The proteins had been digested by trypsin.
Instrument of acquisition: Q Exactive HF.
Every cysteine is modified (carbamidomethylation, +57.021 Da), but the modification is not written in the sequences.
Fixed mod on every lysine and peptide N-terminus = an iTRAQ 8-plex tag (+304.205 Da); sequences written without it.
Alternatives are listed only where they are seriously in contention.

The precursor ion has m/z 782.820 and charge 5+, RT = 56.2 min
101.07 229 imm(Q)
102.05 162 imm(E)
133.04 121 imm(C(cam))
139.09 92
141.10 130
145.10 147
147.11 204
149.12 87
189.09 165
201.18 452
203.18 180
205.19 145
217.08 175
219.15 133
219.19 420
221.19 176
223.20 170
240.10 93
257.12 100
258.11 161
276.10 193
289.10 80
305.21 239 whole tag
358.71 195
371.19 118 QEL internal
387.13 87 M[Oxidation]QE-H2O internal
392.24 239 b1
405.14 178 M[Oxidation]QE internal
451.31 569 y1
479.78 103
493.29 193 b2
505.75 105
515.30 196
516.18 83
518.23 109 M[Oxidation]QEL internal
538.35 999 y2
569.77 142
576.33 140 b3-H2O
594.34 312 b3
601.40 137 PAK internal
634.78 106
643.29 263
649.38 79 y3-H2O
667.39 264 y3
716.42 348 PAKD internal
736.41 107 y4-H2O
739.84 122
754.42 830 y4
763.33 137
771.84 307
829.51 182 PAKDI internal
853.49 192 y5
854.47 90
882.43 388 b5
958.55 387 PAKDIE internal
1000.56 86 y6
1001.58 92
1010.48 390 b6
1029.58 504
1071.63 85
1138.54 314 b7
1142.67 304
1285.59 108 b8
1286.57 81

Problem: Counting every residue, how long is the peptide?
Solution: 26 amino acid residues.

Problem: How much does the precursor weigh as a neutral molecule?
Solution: 3909.064 Da, calculated as (m/z − 1.00728) × 5.

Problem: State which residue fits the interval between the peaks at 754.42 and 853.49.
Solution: Subtraction gives 99.07, which matches the residue mass of valine (V) (99.07).

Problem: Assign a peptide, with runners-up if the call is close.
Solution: STTCQQQM[Oxidation]QELLPAKDIEALFVSESK
Confidence: 0.99

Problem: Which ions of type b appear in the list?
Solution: b1, b2, b3, b5, b6, b7 and b8.

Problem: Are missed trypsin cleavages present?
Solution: The count is 1, after K15.

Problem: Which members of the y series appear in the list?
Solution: y1, y2, y3, y4, y5 and y6.